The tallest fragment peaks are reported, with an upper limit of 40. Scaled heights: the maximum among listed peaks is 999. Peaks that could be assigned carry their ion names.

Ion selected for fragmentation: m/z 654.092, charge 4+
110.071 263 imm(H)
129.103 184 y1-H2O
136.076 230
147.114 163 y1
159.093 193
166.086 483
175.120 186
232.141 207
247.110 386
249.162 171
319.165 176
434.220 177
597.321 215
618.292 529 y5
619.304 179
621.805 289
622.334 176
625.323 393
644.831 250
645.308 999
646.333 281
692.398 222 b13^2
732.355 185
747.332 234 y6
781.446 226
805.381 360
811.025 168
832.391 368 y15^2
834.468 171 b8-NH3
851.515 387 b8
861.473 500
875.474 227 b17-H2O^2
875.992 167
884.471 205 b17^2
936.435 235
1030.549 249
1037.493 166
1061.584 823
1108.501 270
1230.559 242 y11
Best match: VLRPQVSAVPQHAPGETVEPQDMK 0.90
Mods: none; Cleavages seen: 7 of 23; Observed mass: 2612.339 Da; Residues the ladder does not order: V1-A8, P10-A13, P14-T17, P20-M23

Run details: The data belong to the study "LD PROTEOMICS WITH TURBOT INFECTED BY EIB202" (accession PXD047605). Sample from Scophthalmus maximus. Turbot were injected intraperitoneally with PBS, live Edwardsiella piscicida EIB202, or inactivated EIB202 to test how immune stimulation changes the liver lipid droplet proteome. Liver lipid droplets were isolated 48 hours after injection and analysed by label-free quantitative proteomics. Experimental condition: material: liver lipid droplets; time: 48 hours post-injection; treatment: PBS injection (control). Digest: trypsin. Acquisition: HCD on Q Exactive HF.